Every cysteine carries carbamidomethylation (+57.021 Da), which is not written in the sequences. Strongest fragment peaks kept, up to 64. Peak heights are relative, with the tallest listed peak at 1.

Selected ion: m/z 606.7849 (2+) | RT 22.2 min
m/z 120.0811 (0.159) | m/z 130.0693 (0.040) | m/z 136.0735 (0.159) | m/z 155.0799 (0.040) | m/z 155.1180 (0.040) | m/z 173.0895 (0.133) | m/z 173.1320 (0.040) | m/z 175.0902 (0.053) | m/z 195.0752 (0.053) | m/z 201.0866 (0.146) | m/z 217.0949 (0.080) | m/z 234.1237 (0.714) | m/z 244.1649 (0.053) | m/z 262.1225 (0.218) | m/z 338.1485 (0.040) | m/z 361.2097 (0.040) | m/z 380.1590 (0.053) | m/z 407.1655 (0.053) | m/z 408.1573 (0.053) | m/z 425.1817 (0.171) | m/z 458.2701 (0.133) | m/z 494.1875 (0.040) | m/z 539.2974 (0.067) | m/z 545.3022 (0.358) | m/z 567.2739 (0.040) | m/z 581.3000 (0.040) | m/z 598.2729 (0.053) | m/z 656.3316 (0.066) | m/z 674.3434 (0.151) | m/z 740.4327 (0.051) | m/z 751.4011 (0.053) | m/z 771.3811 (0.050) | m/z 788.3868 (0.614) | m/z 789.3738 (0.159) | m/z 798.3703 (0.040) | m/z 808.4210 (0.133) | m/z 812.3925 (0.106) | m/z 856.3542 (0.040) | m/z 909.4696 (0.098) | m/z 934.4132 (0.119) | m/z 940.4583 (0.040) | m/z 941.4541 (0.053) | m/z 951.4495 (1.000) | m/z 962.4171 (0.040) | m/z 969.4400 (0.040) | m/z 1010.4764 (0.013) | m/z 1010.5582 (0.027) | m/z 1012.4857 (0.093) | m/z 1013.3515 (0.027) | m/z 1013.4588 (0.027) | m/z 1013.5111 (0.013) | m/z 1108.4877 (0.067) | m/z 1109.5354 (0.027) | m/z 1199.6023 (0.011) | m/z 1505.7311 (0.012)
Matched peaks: 458.2701 is y4, 545.3022 is y5 +S, 674.3434 is y6 +E, 788.3868 is y7 +N, 951.4495 is y8 +Y, 425.1817 is b3 +NFY, 656.3316 is y6-H2O, 407.1655 is b3-H2O, 408.1573 is b3-NH3, 234.1237 is a2, 598.2729 is parent-NH3^2, 494.1875 is int(YNES), 120.0811 is imm(F), 136.0735 is imm(Y)
Likeliest peptide: NFYNESPSVR - 99%
Monoisotopic mass: 1211.5571 Da; Precursor mass error: -1.5 ppm; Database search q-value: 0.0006; Source protein: RNA helicase (LOC101507535, A0A1S2XBK1); Position in protein: 60-69; Protein's organism: Cicer arietinum; Order taken from the database: N1-F2, P7-R10

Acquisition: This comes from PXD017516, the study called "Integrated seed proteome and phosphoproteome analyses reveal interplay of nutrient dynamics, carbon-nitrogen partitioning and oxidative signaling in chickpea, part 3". Sample species: Cicer arietinum. The digestion used trypsin. Data acquired on TripleTOF 6600.